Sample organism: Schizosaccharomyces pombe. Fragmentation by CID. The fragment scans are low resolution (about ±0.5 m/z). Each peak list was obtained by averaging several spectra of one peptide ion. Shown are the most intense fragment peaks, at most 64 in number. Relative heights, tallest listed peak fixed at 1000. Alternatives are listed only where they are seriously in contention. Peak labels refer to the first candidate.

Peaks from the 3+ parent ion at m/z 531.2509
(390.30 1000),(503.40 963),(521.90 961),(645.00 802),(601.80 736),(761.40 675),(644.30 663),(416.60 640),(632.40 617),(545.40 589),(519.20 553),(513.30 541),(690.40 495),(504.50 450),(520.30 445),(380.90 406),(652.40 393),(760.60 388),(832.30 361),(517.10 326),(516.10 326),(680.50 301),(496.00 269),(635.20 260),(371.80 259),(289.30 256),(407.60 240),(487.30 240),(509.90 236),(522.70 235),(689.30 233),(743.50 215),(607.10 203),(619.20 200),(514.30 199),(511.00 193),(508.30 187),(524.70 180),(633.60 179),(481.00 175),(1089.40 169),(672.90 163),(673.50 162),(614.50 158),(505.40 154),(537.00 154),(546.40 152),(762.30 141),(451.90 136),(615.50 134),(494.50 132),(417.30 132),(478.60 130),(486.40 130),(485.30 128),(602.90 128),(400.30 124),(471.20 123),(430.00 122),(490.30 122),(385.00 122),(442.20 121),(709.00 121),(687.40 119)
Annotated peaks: 390.30 [y3]; 503.40 [y4]; 601.80 [b11²⁺]; 761.40 [b7]; 416.60 [y7²⁺ or b8²⁺]; 632.40 [y5]; 545.40 [b10²⁺]; 690.40 [b6]; 380.90 [y6²⁺ or b7²⁺]; 652.40 [b12²⁺]; 760.60 [y6]; 832.30 [b8]; 289.30 [y2]; 487.30 [y9²⁺]; 689.30 [y12²⁺]; 633.60 [y5 iso1]; 481.00 [b9²⁺]; 762.30 [b7 iso1]; 451.90 [y8²⁺]; 490.30 [b4]
Peptide: DVM(+15.99)QEAAAQELTNR
Chance of being right: 99%
Lower-ranked matches: none
Modified residues: oxidation on M3
Elemental formula: C63H106N20O26S
Cleavages seen: 10 of 13
Stretches of unproven order: D1-V2, M3-Q4, N13-R14